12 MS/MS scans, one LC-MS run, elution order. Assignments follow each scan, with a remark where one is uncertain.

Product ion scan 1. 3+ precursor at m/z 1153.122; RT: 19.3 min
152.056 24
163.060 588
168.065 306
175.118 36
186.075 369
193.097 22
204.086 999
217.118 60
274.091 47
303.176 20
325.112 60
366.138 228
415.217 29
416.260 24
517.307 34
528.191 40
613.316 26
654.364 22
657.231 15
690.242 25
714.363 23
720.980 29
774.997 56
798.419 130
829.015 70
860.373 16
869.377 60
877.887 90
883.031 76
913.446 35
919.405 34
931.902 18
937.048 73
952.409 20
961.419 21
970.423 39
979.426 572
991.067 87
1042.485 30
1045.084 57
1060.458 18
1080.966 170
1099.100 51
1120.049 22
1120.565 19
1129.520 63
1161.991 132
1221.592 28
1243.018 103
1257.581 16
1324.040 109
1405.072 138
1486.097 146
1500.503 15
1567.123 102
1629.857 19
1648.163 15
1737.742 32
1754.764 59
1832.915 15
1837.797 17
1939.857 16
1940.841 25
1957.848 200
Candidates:
1. GYYNQSEDGSHTLQR carrying about 1703 Da of N-glycan of unsettled composition 0.90
Explained peaks: 175.118 [y_1], 303.176 [y_2], 416.260 [y_3], 517.307 [y_4], 654.364 [y_5], 798.419 [y_7], 913.446 [y_8], 1042.485 [y_9], 1129.520 [y_10], 1257.581 [y_11], 193.097 [a_2], 168.065 [ox HexNAc-2H2O], 186.075 [ox HexNAc-H2O], 204.086 [ox HexNAc], 366.138 [ox HexHexNAc], 528.191 [ox Hex2HexNAc], 720.980 [Y2+++], 774.997 [Y3+++], 829.015 [Y4+++], 877.887 [Y0++], 883.031 [Y5+++], 979.426 [Y1++], 1080.966 [Y2++], 1161.991 [Y3++], 1243.018 [Y4++], 1324.040 [Y5++], 1754.764 [Y0], 1957.848 [Y1]

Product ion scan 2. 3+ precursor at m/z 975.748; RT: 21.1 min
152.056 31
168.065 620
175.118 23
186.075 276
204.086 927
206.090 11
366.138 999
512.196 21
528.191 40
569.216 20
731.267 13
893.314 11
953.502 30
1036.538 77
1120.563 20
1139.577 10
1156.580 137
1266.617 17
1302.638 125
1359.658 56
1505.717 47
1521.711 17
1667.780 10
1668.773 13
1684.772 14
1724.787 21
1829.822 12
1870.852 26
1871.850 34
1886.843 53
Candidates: unassigned

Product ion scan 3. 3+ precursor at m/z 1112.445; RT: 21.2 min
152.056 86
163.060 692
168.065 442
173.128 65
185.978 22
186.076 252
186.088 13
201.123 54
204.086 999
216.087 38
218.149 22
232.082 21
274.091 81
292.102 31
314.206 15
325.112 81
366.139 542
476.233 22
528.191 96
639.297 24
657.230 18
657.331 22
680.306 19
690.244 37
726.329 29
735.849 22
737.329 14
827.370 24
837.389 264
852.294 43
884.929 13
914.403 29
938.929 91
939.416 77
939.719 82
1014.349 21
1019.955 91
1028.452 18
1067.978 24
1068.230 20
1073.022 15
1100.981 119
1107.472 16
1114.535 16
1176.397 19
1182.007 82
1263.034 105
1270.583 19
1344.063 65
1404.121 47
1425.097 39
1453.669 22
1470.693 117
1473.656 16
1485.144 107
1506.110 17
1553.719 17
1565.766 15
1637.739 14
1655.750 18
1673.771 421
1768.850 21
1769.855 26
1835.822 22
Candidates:
1. TVLENSTSYEEAK with an N-glycan of about 1865 Da, composition not settled 0.90
Explained peaks: 218.149 [y_2], 476.233 [y_4], 639.297 [y_5], 726.329 [y_6], 827.370 [y_7], 914.403 [y_8], 1028.452 [y_9], 1270.583 [y_11], 201.123 [b_2], 314.206 [b_3], 1107.472 [b_10-NH3], 173.128 [a_2], 168.065 [ox HexNAc-2H2O], 186.076 [ox HexNAc-H2O], 204.086 [ox HexNAc], 366.139 [ox HexHexNAc], 528.191 [ox Hex2HexNAc], 680.306 [Y3+++], 735.849 [Y0++], 837.389 [Y1++], 938.929 [Y2++], 1019.955 [Y3++], 1100.981 [Y4++], 1182.007 [Y5++], 1470.693 [Y0], 1673.771 [Y1]

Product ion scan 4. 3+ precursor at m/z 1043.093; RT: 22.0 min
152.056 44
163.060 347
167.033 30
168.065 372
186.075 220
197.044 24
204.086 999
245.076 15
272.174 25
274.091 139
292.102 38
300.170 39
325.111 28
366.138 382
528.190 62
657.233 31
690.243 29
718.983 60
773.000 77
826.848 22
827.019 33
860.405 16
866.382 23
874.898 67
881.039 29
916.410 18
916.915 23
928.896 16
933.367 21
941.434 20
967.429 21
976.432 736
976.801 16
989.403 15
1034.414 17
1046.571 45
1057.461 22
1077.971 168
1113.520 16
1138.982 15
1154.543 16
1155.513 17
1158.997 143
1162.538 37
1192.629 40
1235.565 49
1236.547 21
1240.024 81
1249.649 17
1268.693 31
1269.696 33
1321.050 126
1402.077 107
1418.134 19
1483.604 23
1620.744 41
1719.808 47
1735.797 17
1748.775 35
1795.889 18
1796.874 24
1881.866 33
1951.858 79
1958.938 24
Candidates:
1. LWSSLQTHC[Carbamidomethyl]C[Carbamidomethyl]SQNK with an N-glycan of about 1378 Da, composition not settled 0.90
Explained peaks: 933.367 [y_7], 1034.414 [y_8], 300.170 [b_2], 1113.520 [b_9], 272.174 [a_2], 168.065 [ox HexNAc-2H2O], 186.075 [ox HexNAc-H2O], 204.086 [ox HexNAc], 366.138 [ox HexHexNAc], 528.190 [ox Hex2HexNAc], 718.983 [Y2+++], 773.000 [Y3+++], 827.019 [Y4+++], 874.898 [Y0++], 881.039 [Y5+++], 976.432 [Y1++], 1077.971 [Y2++], 1158.997 [Y3++], 1240.024 [Y4++], 1321.050 [Y5++], 1748.775 [Y0], 1951.858 [Y1]

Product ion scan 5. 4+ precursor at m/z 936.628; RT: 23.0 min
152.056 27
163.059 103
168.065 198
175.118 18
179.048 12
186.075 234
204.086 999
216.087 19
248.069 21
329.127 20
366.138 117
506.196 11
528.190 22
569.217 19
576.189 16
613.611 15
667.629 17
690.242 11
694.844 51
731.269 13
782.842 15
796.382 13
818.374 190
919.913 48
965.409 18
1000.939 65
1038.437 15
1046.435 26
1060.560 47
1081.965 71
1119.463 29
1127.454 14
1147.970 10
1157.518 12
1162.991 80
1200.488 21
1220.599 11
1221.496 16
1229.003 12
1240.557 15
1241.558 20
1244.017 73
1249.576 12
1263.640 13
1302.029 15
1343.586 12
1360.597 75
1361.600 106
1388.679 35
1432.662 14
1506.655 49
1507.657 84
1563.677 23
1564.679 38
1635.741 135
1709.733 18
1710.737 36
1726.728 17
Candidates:
1. SC[Carbamidomethyl]PAC[Carbamidomethyl]PGSNITIR plus an N-glycan near 2310 Da; its composition is open, taking the precursor as the M+1 isotope peak 0.90
Explained peaks: 175.118 [y_1], 248.069 [b_2], 576.189 [b_5], 1127.454 [b_11-H2O], 1240.557 [b_12-H2O], 168.065 [ox HexNAc-2H2O], 186.075 [ox HexNAc-H2O], 204.086 [ox HexNAc], 366.138 [ox HexHexNAc], 528.190 [ox Hex2HexNAc], 613.611 [Y2+++], 667.629 [Y3+++], 818.374 [Y1++], 919.913 [Y2++], 1000.939 [Y3++], 1081.965 [Y4++], 1162.991 [Y5++], 1432.662 [Y0], 1635.741 [Y1], 329.127 [int(C[Carbamidomethyl]PA)], 1241.558 [b_12-H2O isotope]

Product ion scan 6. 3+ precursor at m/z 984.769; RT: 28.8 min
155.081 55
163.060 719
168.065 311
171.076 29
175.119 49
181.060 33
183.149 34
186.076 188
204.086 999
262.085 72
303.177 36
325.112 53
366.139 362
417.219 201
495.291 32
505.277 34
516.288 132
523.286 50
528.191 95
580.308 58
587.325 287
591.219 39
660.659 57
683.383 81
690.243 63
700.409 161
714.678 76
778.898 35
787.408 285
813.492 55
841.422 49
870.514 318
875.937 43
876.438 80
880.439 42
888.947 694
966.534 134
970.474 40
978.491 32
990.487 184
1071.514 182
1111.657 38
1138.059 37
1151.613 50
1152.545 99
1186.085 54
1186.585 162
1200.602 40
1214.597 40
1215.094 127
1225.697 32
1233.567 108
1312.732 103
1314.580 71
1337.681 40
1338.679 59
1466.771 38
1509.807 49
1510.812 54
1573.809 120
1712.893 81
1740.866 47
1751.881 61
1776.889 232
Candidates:
1. N[Glycan:HexNAc2Hex6]M[Oxidation]SNQLGLLAVNQR 0.90
Modified residues: an N-glycan of composition HexNAc2Hex6 on N1 and oxidation on M2; Matched intensity: 68%; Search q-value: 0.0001; Order taken from the database: N1-M2
Explained peaks: 175.119 [y_1], 303.177 [y_2], 417.219 [y_3], 516.288 [y_4], 587.325 [y_5], 700.409 [y_6], 813.492 [y_7], 870.514 [y_8], 1111.657 [y_10], 1225.697 [y_11], 1312.732 [y_12], 262.085 [b_2], 591.219 [b_5], 683.383 [y_6-NH3], 168.065 [ox HexNAc-2H2O], 186.076 [ox HexNAc-H2O], 204.086 [ox HexNAc], 366.139 [ox HexHexNAc], 528.191 [ox Hex2HexNAc], 660.659 [Y2+++], 714.678 [Y3+++], 787.408 [Y0++], 888.947 [Y1++], 990.487 [Y2++], 1071.514 [Y3++], 1152.545 [Y4++], 1233.567 [Y5++], 1573.809 [Y0], 1776.889 [Y1]

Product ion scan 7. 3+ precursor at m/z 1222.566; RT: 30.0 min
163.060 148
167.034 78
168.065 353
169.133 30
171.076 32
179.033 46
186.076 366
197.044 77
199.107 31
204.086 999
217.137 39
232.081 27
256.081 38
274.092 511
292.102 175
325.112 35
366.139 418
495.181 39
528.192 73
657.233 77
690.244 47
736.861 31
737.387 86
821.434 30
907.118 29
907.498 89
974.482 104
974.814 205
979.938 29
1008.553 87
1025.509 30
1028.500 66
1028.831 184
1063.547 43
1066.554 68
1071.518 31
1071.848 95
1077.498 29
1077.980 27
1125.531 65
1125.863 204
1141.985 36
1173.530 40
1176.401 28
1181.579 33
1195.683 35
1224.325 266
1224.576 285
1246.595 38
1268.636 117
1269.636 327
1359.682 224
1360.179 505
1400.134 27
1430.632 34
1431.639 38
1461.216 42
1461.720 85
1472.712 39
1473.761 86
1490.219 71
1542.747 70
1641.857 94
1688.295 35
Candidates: unassigned

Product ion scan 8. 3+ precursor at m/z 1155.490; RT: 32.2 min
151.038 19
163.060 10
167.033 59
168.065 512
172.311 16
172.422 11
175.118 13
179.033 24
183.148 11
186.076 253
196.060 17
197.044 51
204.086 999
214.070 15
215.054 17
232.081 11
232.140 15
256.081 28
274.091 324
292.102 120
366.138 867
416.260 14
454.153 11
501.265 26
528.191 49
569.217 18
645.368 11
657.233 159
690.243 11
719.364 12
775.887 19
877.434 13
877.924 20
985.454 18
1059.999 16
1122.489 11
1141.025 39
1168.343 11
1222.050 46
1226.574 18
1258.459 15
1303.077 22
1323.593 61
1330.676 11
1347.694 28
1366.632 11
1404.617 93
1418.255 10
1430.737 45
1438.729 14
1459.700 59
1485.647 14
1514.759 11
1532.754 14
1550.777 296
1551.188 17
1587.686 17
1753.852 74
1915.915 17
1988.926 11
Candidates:
1. ALGFEN[Glycan:HexNAc5Hex5NeuAc1]ATQALGR 0.90
Modified residues: an N-glycan of composition HexNAc5Hex5NeuAc1 on N6; Matched intensity: 80%; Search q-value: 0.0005; Order taken from the database: A1-A7, T8-Q9, A10-L11
Explained peaks: 175.118 [y_1], 232.140 [y_2], 416.260 [y_4], 645.368 [y_6], 985.454 [b_10-H2O], 168.065 [ox HexNAc-2H2O], 186.076 [ox HexNAc-H2O], 204.086 [ox HexNAc], 274.091 [ox NeuAc-H2O], 292.102 [ox NeuAc], 366.138 [ox HexHexNAc], 528.191 [ox Hex2HexNAc], 657.233 [ox HexHexNAcNeuAc], 775.887 [Y1++], 877.434 [Y2++], 1347.694 [Y0], 1550.777 [Y1], 1753.852 [Y2], 1915.915 [Y3]

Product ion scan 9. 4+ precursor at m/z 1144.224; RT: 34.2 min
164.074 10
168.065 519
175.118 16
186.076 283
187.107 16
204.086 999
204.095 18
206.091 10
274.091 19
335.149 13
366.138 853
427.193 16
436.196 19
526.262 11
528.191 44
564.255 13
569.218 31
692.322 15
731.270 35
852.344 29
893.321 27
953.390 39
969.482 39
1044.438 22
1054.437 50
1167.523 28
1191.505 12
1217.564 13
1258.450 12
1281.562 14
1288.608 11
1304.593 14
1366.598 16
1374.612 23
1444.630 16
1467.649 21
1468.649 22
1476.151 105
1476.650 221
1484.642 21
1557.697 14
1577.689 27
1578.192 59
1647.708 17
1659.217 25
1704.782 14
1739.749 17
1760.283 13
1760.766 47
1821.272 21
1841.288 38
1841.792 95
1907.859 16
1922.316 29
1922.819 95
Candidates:
1. DVGSC[Carbamidomethyl]PNSQVFLYN[Glycan:HexNAc5Hex5]LTTC[Carbamidomethyl]QQTC[Carbamidomethyl]R 0.90
Modified residues: carbamidomethylation on C5, an N-glycan of composition HexNAc5Hex5 on N14, carbamidomethylation on C18 and carbamidomethylation on C22; Matched intensity: 84%; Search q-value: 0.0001; Order taken from the database: D1-V10, C18-Q19
Explained peaks: 175.118 [y_1], 335.149 [y_2], 436.196 [y_3], 564.255 [y_4], 852.344 [y_6], 953.390 [y_7], 1054.437 [y_8], 1167.523 [y_9], 1281.562 [y_10], 1444.630 [y_11], 1704.782 [y_13], 1044.438 [b_10], 1191.505 [b_11], 1304.593 [b_12], 1467.649 [b_13], 187.107 [a_2], 168.065 [ox HexNAc-2H2O], 186.076 [ox HexNAc-H2O], 204.086 [ox HexNAc], 366.138 [ox HexHexNAc], 528.191 [ox Hex2HexNAc], 1374.612 [Y0++], 1476.151 [Y1++], 1577.689 [Y2++], 1739.749 [Y4++], 427.193 [int(PNSQ)], 526.262 [int(PNSQV)], 1468.649 [b_13 isotope], 1476.650 [Y1++ isotope], 1578.192 [Y2++ isotope]

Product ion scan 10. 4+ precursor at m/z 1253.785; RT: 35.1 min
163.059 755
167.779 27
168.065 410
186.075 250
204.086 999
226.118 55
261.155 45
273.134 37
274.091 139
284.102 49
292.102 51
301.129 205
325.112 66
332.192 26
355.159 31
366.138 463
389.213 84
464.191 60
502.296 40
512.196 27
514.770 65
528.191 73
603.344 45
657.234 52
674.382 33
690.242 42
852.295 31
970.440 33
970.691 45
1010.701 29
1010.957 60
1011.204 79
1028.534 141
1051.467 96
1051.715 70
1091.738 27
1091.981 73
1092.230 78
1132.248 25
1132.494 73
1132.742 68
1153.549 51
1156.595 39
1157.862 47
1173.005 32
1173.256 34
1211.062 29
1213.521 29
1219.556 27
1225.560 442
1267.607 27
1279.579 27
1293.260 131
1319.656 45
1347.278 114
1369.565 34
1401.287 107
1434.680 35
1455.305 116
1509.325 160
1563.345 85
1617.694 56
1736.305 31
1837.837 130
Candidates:
1. YHYNC[Carbamidomethyl]SLLDGTQLFTSHDYGAPQEATLGANK with an N-glycan of about 1541 Da, composition not settled 0.90
Explained peaks: 261.155 [y_2], 332.192 [y_3], 389.213 [y_4], 502.296 [y_5], 603.344 [y_6], 674.382 [y_7], 1028.534 [y_10], 514.770 [y_10++], 1156.595 [y_12], 1319.656 [y_13], 1434.680 [y_14], 1153.549 [y_22++], 1211.062 [y_23++], 1267.607 [y_24++], 301.129 [b_2], 464.191 [b_3], 1051.467 [b_8], 1213.521 [b_21-H2O++], 273.134 [a_2], 168.065 [ox HexNAc-2H2O], 186.075 [ox HexNAc-H2O], 204.086 [ox HexNAc], 366.138 [ox HexHexNAc], 528.191 [ox Hex2HexNAc], 1010.701 [Y3++++], 1091.738 [Y5++++], 1157.862 [Y0+++], 1225.560 [Y1+++], 1293.260 [Y2+++], 1347.278 [Y3+++], 1401.287 [Y4+++], 1455.305 [Y5+++], 1736.305 [Y0++], 1837.837 [Y1++], 226.118 [int(PQ)], 355.159 [int(PQE)], 1010.957 [Y3++++ isotope], 1011.204 [Y3++++ 2nd isotope], 1091.981 [Y5++++ isotope], 1092.230 [Y5++++ 2nd isotope]

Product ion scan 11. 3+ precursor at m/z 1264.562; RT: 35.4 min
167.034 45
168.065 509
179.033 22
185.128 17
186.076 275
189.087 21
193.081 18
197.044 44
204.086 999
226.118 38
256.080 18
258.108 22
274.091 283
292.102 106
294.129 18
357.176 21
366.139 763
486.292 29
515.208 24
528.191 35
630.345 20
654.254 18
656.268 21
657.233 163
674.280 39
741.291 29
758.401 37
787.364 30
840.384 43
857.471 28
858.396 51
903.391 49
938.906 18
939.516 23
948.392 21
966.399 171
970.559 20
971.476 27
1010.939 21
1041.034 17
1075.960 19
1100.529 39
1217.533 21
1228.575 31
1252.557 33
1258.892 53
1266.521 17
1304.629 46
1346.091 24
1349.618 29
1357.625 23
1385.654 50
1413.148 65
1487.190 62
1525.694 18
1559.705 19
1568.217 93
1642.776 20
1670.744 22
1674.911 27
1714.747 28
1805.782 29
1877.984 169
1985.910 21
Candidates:
1. TQN[Glycan:HexNAc5Hex5NeuAc1]FTLLVQGSPELK 0.90
Modified residues: an N-glycan of composition HexNAc5Hex5NeuAc1 on N3; Matched intensity: 68%; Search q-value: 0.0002; Order taken from the database: T1-L6, G10-S11, P12-K15
Explained peaks: 486.292 [y_4], 630.345 [y_6], 758.401 [y_7], 857.471 [y_8], 970.559 [y_9], 168.065 [ox HexNAc-2H2O], 186.076 [ox HexNAc-H2O], 204.086 [ox HexNAc], 274.091 [ox NeuAc-H2O], 292.102 [ox NeuAc], 366.139 [ox HexHexNAc], 528.191 [ox Hex2HexNAc], 657.233 [ox HexHexNAcNeuAc], 1041.034 [Y2++], 1674.911 [Y0], 1877.984 [Y1]

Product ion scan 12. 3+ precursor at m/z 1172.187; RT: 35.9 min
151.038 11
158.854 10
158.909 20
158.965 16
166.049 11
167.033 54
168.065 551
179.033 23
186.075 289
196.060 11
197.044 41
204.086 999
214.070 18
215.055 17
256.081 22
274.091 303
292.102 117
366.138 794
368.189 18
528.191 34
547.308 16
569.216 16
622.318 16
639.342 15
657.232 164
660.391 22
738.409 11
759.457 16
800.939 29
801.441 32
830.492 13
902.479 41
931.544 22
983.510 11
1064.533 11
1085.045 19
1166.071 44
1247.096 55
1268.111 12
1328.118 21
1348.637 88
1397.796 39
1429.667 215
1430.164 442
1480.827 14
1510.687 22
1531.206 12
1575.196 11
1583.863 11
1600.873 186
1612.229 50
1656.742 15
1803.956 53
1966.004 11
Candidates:
1. VPGN[Glycan:HexNAc5Hex5NeuAc1]VTAVLGETLK 0.90
Modified residues: an N-glycan of composition HexNAc5Hex5NeuAc1 on N4; Matched intensity: 75%; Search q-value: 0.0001; Order taken from the database: V1-N4, G10-K14
Explained peaks: 547.308 [y_5], 660.391 [y_6], 759.457 [y_7], 830.492 [y_8], 931.544 [y_9], 368.189 [b_4], 639.342 [b_7], 738.409 [b_8], 622.318 [b_7-NH3], 168.065 [ox HexNAc-2H2O], 186.075 [ox HexNAc-H2O], 204.086 [ox HexNAc], 274.091 [ox NeuAc-H2O], 292.102 [ox NeuAc], 366.138 [ox HexHexNAc], 528.191 [ox Hex2HexNAc], 657.232 [ox HexHexNAcNeuAc], 800.939 [Y1++], 902.479 [Y2++], 983.510 [Y3++], 1064.533 [Y4++], 1397.796 [Y0], 1600.873 [Y1], 1803.956 [Y2], 1966.004 [Y3], 801.441 [Y1++ isotope]

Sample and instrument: Protein digestion was performed with trypsin. Fragmentation was carried out by HCD.